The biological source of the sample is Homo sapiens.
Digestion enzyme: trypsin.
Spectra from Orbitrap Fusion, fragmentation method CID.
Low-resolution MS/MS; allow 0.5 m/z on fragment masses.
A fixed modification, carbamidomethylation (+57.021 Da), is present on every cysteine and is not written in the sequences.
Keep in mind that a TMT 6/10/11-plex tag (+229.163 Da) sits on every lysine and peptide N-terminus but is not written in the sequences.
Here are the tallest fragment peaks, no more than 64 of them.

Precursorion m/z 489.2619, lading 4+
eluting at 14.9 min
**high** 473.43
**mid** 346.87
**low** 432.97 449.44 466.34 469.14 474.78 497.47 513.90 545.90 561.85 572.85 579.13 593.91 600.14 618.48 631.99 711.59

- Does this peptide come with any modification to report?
  Modified: yes (oxidation on M2).

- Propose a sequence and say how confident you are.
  {"RM(ox)SVIEEGDCKR": "high"}

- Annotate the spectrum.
  346.87 = y(3)(2+), 432.97 = y(5)(2+), 545.90 = b(7)(2+), 618.48 = y(8)(2+), 631.99 = b(9)(2+)